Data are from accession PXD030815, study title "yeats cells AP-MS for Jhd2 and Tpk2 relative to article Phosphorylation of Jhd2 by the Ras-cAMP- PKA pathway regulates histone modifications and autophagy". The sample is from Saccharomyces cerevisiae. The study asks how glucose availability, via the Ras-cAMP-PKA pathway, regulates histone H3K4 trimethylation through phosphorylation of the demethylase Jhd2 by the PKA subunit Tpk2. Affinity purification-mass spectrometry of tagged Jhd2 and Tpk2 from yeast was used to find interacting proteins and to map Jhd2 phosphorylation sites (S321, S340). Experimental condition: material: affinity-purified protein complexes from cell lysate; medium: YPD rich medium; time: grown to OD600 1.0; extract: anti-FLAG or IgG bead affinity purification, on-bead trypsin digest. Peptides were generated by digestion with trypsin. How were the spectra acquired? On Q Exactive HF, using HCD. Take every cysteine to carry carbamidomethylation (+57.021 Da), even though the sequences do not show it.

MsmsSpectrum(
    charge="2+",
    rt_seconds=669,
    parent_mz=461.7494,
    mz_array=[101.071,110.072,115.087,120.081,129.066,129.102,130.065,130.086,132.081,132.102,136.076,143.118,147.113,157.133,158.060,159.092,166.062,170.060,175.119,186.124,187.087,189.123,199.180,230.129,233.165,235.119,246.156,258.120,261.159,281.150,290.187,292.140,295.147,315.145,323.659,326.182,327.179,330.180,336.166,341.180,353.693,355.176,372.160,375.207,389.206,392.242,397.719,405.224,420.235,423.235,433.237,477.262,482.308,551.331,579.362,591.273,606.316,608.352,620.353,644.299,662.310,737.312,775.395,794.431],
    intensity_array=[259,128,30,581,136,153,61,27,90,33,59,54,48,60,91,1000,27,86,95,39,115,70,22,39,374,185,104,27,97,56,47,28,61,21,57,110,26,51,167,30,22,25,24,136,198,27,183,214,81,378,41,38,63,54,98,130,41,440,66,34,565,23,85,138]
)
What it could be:
- GAWGKPHGL - 0.99
Monoisotopic mass: 921.4821 Da; Precursor error: +2.3 ppm; Bond coverage: 8 of 8; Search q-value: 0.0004; Order not fixed by the main ion series: none
Assignments: a2 101.071, imm. H 110.072, b2 129.066, y1 132.102, imm. W 159.092, int GK 186.124, y2 189.123, int PH 235.119, int PHG 292.140, b3 315.145, y3 326.182, y7-NH3 2+ 389.206, y7 2+ 397.719, y4-H2O 405.224, int GKPH 420.235, y4 423.235, y8 2+ 433.237, y5 551.331, y6 608.352, y7 794.431